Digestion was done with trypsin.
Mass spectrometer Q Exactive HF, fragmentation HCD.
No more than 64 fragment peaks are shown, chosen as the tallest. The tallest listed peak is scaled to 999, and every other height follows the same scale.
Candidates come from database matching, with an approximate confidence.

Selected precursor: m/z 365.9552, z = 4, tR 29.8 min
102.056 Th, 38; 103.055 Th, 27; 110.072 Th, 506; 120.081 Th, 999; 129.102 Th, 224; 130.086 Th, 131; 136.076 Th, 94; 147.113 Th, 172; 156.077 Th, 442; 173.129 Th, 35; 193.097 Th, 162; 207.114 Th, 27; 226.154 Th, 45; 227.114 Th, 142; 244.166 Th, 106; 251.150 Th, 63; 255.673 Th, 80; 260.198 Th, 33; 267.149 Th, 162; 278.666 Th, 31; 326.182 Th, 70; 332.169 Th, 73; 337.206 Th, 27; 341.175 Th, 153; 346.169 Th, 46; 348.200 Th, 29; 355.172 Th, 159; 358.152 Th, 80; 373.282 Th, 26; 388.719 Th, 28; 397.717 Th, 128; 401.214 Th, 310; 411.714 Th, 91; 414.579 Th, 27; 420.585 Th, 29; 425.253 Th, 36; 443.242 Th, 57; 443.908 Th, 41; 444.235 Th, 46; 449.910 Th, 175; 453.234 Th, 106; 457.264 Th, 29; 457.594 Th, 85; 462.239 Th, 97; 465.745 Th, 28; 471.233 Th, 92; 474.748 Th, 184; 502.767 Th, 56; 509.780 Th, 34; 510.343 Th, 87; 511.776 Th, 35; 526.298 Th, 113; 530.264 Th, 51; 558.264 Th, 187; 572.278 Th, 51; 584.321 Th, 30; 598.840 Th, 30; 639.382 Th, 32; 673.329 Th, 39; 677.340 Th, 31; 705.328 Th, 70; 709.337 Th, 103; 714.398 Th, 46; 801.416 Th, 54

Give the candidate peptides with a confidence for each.
  IERQGTHITVVAH 0.99

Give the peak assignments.
- 102.056: imm. E
- 110.072: imm. H
- 156.077: y1+
- 227.114: y2+
- 326.182: y3+
- 411.714: b7++
- 425.253: y4+
- 449.910: y12+++
- 471.233: internal-ERQG
- 509.780: b9-H2O++
- 526.298: y5+
- 639.382: y6+

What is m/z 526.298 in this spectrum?
For m/z 526.298, the assignment is y5+: the last 5 residues (TVVAH), charge 1+.

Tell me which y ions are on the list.
y1, y2, y3, y4, y5, y6 and y12.

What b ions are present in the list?
b7.